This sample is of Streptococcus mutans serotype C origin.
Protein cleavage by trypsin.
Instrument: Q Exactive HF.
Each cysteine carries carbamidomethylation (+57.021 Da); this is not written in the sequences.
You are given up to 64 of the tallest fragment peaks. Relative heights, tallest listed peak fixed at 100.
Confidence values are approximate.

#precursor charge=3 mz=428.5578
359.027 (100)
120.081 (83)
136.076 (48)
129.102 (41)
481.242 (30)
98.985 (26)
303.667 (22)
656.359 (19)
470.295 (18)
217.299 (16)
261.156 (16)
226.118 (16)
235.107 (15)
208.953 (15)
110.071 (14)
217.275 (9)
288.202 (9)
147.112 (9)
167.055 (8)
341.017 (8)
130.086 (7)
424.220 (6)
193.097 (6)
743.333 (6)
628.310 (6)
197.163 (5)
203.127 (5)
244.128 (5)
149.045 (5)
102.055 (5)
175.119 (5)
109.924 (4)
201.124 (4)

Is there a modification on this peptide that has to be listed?
No modification to report.

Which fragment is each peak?
147.11 [y1], 261.16 [y2], 424.22 [y3], 481.24 [y4], 628.31 [y5], 743.33 [y6], 470.30 [b4], 656.36 [b6], 129.10 [y1-H2O], 130.09 [y1-NH3], 244.13 [y2-NH3], 120.08 [immonium F], 136.08 [immonium Y]

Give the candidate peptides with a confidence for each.
KLDLADFGYNK
Confidence: 0.99

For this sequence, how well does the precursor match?
Error in ppm: -3.3 (calculated m/z 428.5592).

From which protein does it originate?
GTPase Era (era, P37214), residues 286 to 296.